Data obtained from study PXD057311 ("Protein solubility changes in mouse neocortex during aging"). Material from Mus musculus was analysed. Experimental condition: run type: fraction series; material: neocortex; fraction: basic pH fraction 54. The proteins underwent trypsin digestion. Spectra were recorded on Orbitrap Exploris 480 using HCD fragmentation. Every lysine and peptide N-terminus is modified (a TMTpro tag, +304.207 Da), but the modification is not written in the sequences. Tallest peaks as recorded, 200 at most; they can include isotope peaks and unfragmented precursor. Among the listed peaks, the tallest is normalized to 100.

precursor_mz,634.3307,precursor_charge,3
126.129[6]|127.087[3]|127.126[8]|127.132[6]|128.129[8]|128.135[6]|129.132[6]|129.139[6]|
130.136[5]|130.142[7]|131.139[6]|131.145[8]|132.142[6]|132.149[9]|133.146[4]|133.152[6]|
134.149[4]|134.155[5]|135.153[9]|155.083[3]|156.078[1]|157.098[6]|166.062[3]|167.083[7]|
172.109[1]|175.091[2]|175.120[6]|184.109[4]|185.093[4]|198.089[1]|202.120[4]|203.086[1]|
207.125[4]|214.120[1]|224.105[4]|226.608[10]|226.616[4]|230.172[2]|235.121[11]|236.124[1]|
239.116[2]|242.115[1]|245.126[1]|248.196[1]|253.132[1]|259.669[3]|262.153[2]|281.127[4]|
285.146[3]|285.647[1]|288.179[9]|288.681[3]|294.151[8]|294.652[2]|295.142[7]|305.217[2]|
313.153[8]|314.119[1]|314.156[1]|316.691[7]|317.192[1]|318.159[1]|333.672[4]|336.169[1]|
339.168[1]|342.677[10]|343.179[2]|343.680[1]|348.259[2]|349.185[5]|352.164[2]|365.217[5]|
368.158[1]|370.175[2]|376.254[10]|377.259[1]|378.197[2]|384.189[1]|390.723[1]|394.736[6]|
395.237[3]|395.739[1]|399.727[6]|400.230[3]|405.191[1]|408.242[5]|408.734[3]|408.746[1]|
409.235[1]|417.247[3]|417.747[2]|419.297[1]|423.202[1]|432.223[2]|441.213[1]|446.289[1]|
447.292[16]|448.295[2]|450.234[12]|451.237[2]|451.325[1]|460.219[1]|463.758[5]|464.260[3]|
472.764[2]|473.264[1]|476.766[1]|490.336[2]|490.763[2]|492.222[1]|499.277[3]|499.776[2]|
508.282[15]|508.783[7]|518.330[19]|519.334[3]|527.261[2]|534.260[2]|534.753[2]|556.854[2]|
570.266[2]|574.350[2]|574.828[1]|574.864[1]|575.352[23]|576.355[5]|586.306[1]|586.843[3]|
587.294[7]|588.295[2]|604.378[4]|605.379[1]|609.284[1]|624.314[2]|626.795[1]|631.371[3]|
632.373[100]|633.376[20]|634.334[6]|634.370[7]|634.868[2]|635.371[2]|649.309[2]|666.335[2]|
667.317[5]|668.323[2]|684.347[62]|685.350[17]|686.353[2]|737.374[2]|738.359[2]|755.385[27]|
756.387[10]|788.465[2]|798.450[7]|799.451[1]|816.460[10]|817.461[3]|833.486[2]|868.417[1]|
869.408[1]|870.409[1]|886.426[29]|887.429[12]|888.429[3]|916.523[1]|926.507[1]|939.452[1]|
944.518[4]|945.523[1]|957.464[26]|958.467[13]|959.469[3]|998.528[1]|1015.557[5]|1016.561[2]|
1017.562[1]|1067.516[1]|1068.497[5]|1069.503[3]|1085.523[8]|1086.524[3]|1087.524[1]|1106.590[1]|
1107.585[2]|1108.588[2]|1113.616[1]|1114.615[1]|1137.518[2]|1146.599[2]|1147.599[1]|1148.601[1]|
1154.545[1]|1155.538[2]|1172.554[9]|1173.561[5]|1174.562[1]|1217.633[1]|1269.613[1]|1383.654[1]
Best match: AAAGGPSQAMAPHTSSR [confident]
Mods: only the fixed ones | Elemental formula: C72[13C]7H130N24[15N]2O26S | Monoisotopic mass: 1899.9546 Da | Precursor neutral mass: 1899.970 Da
Fragment ions: 632.37: b5; 684.35: y6; 886.43: y8; 755.39: y7; 957.46: y9; 575.35: b4; 633.38: b5 13C; 518.33: b3; 685.35: y6 13C; 447.29: b2; 958.47: y9 13C; 450.23: y4; 887.43: y8 13C; 235.12: internal-PH; 816.46: b7; 756.39: y7 13C; 342.68: y6²⁺; 376.25: b1; 135.15: reporter ion; 1172.55: y11; 132.15: reporter ion; 294.15: y5²⁺; 313.15: internal-PSQ; 1085.52: y10; 128.13: reporter ion; 131.15: reporter ion; 127.13: reporter ion; 587.29: y5; 798.45: b7-H2O; 295.14: internal-PSQ-H2O; 167.08: internal-PS-H2O; 130.14: reporter ion; 128.14: reporter ion; 129.13: reporter ion; 133.15: reporter ion; 126.13: reporter ion; 634.33: p³⁺; 127.13: reporter ion; 157.10: internal-PS-CO; 131.14: reporter ion; 175.12: y1; 129.14: reporter ion; 132.14: reporter ion; 576.36: b4 13C; 1173.56: y11 13C; 130.14: reporter ion; 134.16: reporter ion; 667.32: y6-NH3; 349.19: y3; 1015.56: b9; 1068.50: y10-NH3; 224.11: internal-GPS-H2O; 133.15: reporter ion; 185.09: internal-PS; 604.38: a5; 134.15: reporter ion; 333.67: y6-H2O²⁺; 207.13: internal-PH-CO; 944.52: b8; 1086.52: y10 13C; 888.43: y8 13C2; 155.08: internal-GP; 959.47: y9 13C2; 285.15: y5-H2O²⁺; 127.09: internal-GP-CO; 1069.50: y10-NH3 13C; 519.33: b3 13C; 817.46: b7 13C; 239.12: internal-HT; 788.47: a7; 305.22: cleaved tag; 686.35: y6 13C2; 448.30: b2 13C; 666.34: y6-H2O; 737.37: y7-H2O; 1016.56: b9 13C; 262.15: y2; 570.27: y5-NH3; 348.26: a1; 588.30: y5 13C; 175.09: internal-AM-CO; 370.18: internal-GPSQ; 343.18: y6²⁺ 13C; 1146.60: b10; 432.22: y4-H2O; 1155.54: y11-NH3; 534.26: y10-H2O²⁺; 378.20: y7²⁺; 534.75: y10-NH3²⁺; 294.65: y5²⁺ 13C; 490.34: a3; 451.24: y4 13C; 738.36: y7-NH3; 668.32: y6-NH3 13C; 799.45: b7-H2O 13C; 242.12: internal-GPS; 945.52: b8 13C; 868.42: y8-H2O; 1174.56: y11 13C2; 1147.60: b10 13C; 1269.61: y12; 236.12: internal-PH 13C; 336.17: internal-PHT; 419.30: a2; 203.09: internal-AM; 939.45: y9-H2O; 245.13: y2-NH3; 1067.52: y10-H2O; 1217.63: b11; 285.65: y5-H2O²⁺ 13C; 314.16: internal-PSQ 13C; 384.19: internal-PSQA; 343.68: y6²⁺ 13C2; 916.52: a8; 926.51: b8-H2O; 377.26: b1 13C; 998.53: b9-NH3; 605.38: a5 13C; 423.20: internal-PHTS; 1154.55: y11-H2O; 626.80: y12-NH3²⁺; 1087.52: y10 13C2; 1017.56: b9 13C2; 1148.60: b10 13C2; 318.16: internal-PHT-H2O; 1383.65: y14